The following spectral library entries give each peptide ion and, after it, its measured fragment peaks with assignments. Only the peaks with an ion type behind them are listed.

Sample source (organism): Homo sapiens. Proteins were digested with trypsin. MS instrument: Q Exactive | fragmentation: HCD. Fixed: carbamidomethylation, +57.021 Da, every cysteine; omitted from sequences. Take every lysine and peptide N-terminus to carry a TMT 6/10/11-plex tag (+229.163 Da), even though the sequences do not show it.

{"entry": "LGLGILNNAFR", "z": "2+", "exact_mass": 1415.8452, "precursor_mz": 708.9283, "peaks": [[120.081, 145, "F immonium"], [158.093, 105, "y1-NH3+"], [175.119, 366, "y1+"], [228.134, 106, "internal LN"], [229.093, 80, "internal NN"], [230.170, 999, "intact tag"], [305.161, 138, "y2-NH3+"], [315.260, 272, "a1+"], [322.188, 65, "y2+"], [343.254, 292, "b1+"], [393.225, 69, "y3+"], [400.276, 265, "b2+"], [485.365, 115, "a3+"], [490.242, 96, "y4-NH3+"], [513.360, 152, "b3+"], [570.382, 447, "b4+"], [604.283, 96, "y5-NH3+"], [655.471, 152, "a5+"], [683.466, 525, "b5+"], [734.395, 94, "y6+"], [796.550, 197, "b6+"], [904.501, 228, "y8+"], [910.593, 141, "b7+"], [1017.581, 81, "y9+"], [1024.636, 115, "b8+"], [1074.606, 532, "y10+"], [1095.673, 81, "b9+"]]}
Estimated confidence: 99%

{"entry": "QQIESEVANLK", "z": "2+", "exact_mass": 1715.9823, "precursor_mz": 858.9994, "peaks": [[230.170, 999, "intact tag"], [330.234, 215, "a1+"], [358.229, 523, "b1+"], [376.276, 556, "y1+"], [458.292, 87, "a2+"], [486.287, 561, "b2+"], [489.360, 231, "y2+"], [571.376, 119, "a3+"], [599.372, 225, "b3+"], [603.406, 232, "y3+"], [674.439, 246, "y4+"], [700.416, 58, "a4+"], [728.414, 277, "b4+"], [773.509, 142, "y5+"], [815.447, 153, "b5+"], [849.994, 40, "precursor-H2O++"], [850.488, 159, "precursor-NH3++"], [902.545, 37, "y6+"], [916.491, 97, "a6+"], [944.487, 314, "b6+"], [989.584, 186, "y7+"], [1043.557, 221, "b7+"], [1114.593, 172, "b8+"], [1118.626, 210, "y8+"], [1228.641, 206, "b9+"], [1231.714, 128, "y9+"], [1341.731, 100, "b10+"], [1359.762, 153, "y10+"]]}
Estimated confidence: 99%

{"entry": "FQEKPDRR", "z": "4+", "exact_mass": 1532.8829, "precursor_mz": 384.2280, "peaks": [[120.081, 186, "F immonium"], [158.092, 42, "y1-NH3+"], [166.113, 383, "y2++"], [175.119, 370, "y1+"], [230.170, 999, "intact tag"], [263.640, 65, "y4-NH3++"], [272.153, 117, "y4++"], [300.858, 90, "y5+++"], [314.193, 174, "y2-NH3+"], [331.219, 62, "y2+"], [349.243, 104, "a1+"], [377.238, 270, "b1+"], [429.219, 61, "y3-NH3+"], [477.302, 41, "a2+"], [496.302, 39, "b4++"], [496.803, 49, "b4++ iso1"], [505.297, 251, "b2+"], [526.271, 146, "y4-NH3+"], [543.299, 57, "y4+"], [602.340, 41, "b6++"], [606.345, 48, "a3+"], [634.337, 99, "b3+"]]}
Estimated confidence: 99%

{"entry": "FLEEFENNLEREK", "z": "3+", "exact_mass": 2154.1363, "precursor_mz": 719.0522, "peaks": [[120.081, 203, "F immonium"], [230.170, 999, "intact tag"], [331.214, 128, "y3++"], [349.243, 135, "a1+"], [376.276, 269, "y1+"], [377.239, 243, "b1+"], [490.323, 125, "b2+"], [505.320, 170, "y2+"], [566.323, 140, "y7++"], [619.364, 154, "b3+"], [644.391, 124, "y3-NH3+"], [704.372, 89, "y9++"], [748.408, 333, "b4+"], [768.894, 96, "y10++"], [773.436, 143, "y4-NH3+"], [833.420, 130, "y11++"], [889.958, 109, "y12++"], [895.475, 129, "b5+"], [1024.519, 169, "b6+"], [1138.557, 41, "b7+"], [1252.605, 90, "b8+"]]}
Estimated confidence: 99%

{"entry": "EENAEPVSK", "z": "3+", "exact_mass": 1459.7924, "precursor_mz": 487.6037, "peaks": [[169.134, 276, "internal PV-CO"], [197.129, 79, "internal PV"], [230.170, 772, "intact tag"], [330.218, 58, "y4++"], [331.219, 81, "a1+"], [359.213, 132, "b1+"], [376.276, 302, "y1+"], [463.308, 999, "y2+"], [562.376, 329, "y3+"], [574.304, 101, "a3+"], [602.298, 640, "b3+"], [645.341, 262, "a4+"], [659.429, 372, "y4+"], [673.335, 444, "b4+"], [774.383, 165, "a5+"], [802.377, 235, "b5+"]]}
Estimated confidence: 99%

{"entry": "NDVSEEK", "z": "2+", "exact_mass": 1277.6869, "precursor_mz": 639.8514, "peaks": [[230.170, 999, "intact tag"], [316.218, 69, "a1+"], [344.213, 106, "b1+"], [376.275, 543, "y1+"], [459.240, 990, "b2+"], [505.319, 229, "y2+"], [558.308, 321, "b3+"], [630.844, 80, "precursor-H2O++"], [631.336, 207, "precursor-NH3++"], [645.342, 96, "b4+"], [721.392, 337, "y4+"], [746.383, 71, "a5+"], [774.380, 103, "b5+"], [820.463, 291, "y5+"], [903.423, 275, "b6+"]]}
Estimated confidence: 99%